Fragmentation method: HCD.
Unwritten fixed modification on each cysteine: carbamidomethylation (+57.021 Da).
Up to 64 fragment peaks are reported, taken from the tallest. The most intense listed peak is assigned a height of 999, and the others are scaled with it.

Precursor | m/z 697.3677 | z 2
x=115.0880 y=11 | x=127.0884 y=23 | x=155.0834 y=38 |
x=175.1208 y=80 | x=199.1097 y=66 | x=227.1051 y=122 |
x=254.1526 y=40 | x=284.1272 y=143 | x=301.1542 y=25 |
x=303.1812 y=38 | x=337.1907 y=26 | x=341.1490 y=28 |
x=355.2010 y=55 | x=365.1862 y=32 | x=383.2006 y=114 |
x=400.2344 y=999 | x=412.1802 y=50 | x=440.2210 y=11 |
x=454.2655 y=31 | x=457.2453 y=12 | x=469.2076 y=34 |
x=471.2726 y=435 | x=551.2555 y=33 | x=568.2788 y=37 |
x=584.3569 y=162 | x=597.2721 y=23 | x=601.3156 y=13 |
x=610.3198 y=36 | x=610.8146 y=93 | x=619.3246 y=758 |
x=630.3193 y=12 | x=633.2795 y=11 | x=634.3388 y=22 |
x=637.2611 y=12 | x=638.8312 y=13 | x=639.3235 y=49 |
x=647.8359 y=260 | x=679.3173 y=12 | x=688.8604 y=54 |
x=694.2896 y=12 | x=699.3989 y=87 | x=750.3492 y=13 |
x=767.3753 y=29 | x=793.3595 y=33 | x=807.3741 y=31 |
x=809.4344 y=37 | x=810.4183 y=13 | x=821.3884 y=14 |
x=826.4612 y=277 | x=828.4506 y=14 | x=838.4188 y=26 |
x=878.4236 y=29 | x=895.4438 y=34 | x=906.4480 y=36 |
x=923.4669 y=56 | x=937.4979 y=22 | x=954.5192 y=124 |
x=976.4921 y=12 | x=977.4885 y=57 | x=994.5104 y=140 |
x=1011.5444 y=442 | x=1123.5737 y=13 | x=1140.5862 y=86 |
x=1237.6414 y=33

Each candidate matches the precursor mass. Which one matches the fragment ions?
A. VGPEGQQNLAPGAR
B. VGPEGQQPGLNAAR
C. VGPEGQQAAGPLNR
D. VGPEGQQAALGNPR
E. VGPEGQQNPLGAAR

A

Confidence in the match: confident
Annotated peaks: {"400.2344": "y4", "619.3246": "y12++", "1011.5444": "y10", "471.2726": "y5", "826.4612": "y8", "647.8359": "y13++", "584.3569": "y6", "284.1272": "int. GPE", "994.5104": "b10", "954.5192": "y9", "227.1051": "int. PE", "383.2006": "b4", "610.8146": "y12-NH3++", "1140.5862": "y11", "175.1208": "y1", "199.1097": "int. PE-CO", "923.4669": "b9", "355.2010": "a4", "688.8604": "parent-NH3++", "639.3235": "y13-NH3++", "254.1526": "b3", "155.0834": "int. GP", "303.1812": "y3", "809.4344": "y8-NH3", "568.2788": "b6", "610.3198": "y12-H2O++", "906.4480": "b9-NH3", "551.2555": "b6-NH3", "1237.6414": "y12", "793.3595": "b8-NH3", "365.1862": "b4-H2O", "341.1490": "int. GPEG", "127.0884": "int. GP-CO", "937.4979": "y9-NH3", "638.8312": "y13-H2O++", "679.3173": "b7-NH3", "976.4921": "b10-H2O", "440.2210": "b5"}